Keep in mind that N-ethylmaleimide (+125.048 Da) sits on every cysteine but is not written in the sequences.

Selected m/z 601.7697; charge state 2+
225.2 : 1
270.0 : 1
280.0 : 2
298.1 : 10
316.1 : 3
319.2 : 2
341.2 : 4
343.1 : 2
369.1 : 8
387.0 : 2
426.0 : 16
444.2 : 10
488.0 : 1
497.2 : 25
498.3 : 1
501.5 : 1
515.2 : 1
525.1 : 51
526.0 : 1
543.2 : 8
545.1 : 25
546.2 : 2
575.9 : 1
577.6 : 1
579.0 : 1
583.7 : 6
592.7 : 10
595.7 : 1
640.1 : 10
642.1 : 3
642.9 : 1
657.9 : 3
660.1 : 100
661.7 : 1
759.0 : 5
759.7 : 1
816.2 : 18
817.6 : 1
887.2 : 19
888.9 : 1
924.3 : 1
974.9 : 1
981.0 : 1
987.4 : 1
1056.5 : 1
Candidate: EWAGVDPEDGK
Estimated confidence: very high
Theoretical neutral mass: 1201.5251 Da
Backbone bonds with an ion: 6 of 10
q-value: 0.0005
Order not fixed by the main ion series: E1-W2, P7-E8, D9-K11
Assigned peaks:
  298.1 b2-H2O+
  316.1 b2+
  319.2 y3+
  369.1 b3-H2O+
  426.0 b4-H2O+
  444.2 b4+ or y9++
  525.1 b5-H2O+
  526.0 b5-H2O+ iso1
  543.2 b5+
  545.1 y5+
  546.2 y5+ iso1
  592.7 parent-H2O++
  640.1 b6-H2O+
  642.1 y6-H2O+
  660.1 y6+
  759.0 y7+
  816.2 y8+
  887.2 y9+

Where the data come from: The proteins were cleaved with trypsin. Run on Orbitrap Fusion Lumos, fragmented with CID. Fragment m/z values are accurate only to about 0.5.